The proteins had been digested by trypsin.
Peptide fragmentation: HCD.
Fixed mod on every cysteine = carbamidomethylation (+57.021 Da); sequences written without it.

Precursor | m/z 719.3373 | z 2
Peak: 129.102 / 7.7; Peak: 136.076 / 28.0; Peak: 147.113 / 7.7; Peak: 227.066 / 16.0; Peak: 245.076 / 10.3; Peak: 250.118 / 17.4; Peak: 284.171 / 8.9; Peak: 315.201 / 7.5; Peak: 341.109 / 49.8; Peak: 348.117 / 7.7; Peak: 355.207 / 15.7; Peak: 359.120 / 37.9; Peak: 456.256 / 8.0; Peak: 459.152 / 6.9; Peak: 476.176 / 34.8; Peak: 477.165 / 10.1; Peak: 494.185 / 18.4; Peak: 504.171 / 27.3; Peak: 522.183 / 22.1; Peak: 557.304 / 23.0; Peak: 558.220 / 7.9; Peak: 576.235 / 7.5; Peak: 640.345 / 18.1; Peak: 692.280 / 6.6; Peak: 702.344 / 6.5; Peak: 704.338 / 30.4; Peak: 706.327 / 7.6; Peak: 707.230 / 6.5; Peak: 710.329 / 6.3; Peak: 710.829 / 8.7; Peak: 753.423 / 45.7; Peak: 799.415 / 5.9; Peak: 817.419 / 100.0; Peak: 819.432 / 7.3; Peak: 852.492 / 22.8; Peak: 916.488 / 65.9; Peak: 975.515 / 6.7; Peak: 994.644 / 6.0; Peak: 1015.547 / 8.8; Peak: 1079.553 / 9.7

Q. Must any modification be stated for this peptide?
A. Yes, modified as follows: oxidation on M7.

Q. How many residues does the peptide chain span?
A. It contains 12 residues.

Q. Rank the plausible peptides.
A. {"EDNYVIM(ox)TTAHK": "almost certain, 99%"}

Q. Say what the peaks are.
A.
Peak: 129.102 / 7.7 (y1-H2O); Peak: 136.076 / 28.0 (Imm-Y); Peak: 147.113 / 7.7 (y1); Peak: 227.066 / 16.0 (b2-H2O); Peak: 245.076 / 10.3 (b2); Peak: 250.118 / 17.4 (?); Peak: 284.171 / 8.9 (y2); Peak: 315.201 / 7.5 (?); Peak: 341.109 / 49.8 (b3-H2O); Peak: 348.117 / 7.7 (?); Peak: 355.207 / 15.7 (y3); Peak: 359.120 / 37.9 (b3); Peak: 456.256 / 8.0 (y4); Peak: 459.152 / 6.9 (?); Peak: 476.176 / 34.8 (?); Peak: 477.165 / 10.1 (?); Peak: 494.185 / 18.4 (a4); Peak: 504.171 / 27.3 (b4-H2O); Peak: 522.183 / 22.1 (b4); Peak: 557.304 / 23.0 (y5); Peak: 558.220 / 7.9 (?); Peak: 576.235 / 7.5 (?); Peak: 640.345 / 18.1 (y6-CH4SO); Peak: 692.280 / 6.6 (?); Peak: 702.344 / 6.5 (?); Peak: 704.338 / 30.4 (y6); Peak: 706.327 / 7.6 (?); Peak: 707.230 / 6.5 (?); Peak: 710.329 / 6.3 (precursor-H2O^2); Peak: 710.829 / 8.7 (precursor-NH3^2); Peak: 753.423 / 45.7 (y7-CH4SO); Peak: 799.415 / 5.9 (y7-H2O); Peak: 817.419 / 100.0 (y7); Peak: 819.432 / 7.3 (?); Peak: 852.492 / 22.8 (y8-CH4SO); Peak: 916.488 / 65.9 (y8); Peak: 975.515 / 6.7 (?); Peak: 994.644 / 6.0 (?); Peak: 1015.547 / 8.8 (?); Peak: 1079.553 / 9.7 (y9)

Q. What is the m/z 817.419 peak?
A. m/z 817.419 is labelled y7, which refers to the last 7 residues (IMTTAHK), charge 1+.

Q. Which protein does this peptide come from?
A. Endoplasmic reticulum lectin 1 (ERLEC1, Q96DZ1), residues 63 to 74.